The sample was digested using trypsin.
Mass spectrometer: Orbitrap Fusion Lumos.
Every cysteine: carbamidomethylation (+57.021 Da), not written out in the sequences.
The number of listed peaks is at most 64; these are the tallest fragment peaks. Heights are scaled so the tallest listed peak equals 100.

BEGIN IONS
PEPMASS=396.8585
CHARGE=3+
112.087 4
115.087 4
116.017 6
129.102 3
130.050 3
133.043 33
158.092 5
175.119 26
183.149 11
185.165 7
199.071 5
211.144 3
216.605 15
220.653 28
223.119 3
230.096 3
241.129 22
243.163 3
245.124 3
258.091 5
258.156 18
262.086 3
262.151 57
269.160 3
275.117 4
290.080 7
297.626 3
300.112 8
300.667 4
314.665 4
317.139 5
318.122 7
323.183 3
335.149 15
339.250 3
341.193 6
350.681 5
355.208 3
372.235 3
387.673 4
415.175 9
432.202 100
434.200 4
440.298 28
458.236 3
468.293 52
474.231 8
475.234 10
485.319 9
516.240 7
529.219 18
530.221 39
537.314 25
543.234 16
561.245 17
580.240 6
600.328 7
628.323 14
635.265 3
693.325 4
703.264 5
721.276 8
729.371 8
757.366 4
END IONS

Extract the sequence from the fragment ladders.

Taking the precursor at m/z 396.8585 with its charge of 3+, we get a neutral mass of 1187.554 Da.

y ladder from the C-terminus, baseline water + proton = 19.018:
y1 175.119: +156.101 = R
y2 335.149: +160.030 = C(+57.02)
y3 432.202: +97.053 = P
y4 561.245: +129.043 = E
y5 721.276: +160.031 = C(+57.02)
Step from the last y ion to MH+: 467.28 = an unread stretch

Stepping through the b ions from the N-terminus, beginning from a proton (1.007):
b2 258.156: +257.149 = possibly E + K, or R + T
b3 355.208: +97.052 = P
b4 468.293: +113.085 = L/I
b5 628.323: +160.030 = C(+57.02)
b6 757.366: +129.043 = E
The last b ion falls 413.18 short of MH+ minus water, which corresponds to an unread stretch

Putting the steps together: [257.149 Da]PLCEPCR. This is not a full sequence. Each L may be isoleucine.

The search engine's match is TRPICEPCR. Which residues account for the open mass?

257.149 Da is TR, whose residues add up to 257.149.
The peptide's calculated mass is 1187.554 Da.

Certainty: 99%
Peak annotations: 432.202 y3 | 468.293 b4 | 133.043 imm C(cam) | 440.298 a4 | 175.119 y1 | 241.129 b2-NH3 | 258.156 b2 | 561.245 y4 | 543.234 y4-H2O | 216.605 y3^2+ | 335.149 y2 | 628.323 b5 | 183.149 internal PI-CO | 415.175 y3-NH3 | 729.371 a6 | 721.276 y5 | 600.328 a5 | 318.122 y2-NH3 | 290.080 internal CE | 703.264 y5-H2O | 158.092 y1-NH3 | 317.139 y2-H2O | 258.091 internal PC | 314.665 b5^2+ | 757.366 b6 | 112.087 imm R-NH3 | 355.208 b3 | 211.144 internal PI | 262.086 internal CE-CO | 230.096 internal PC-CO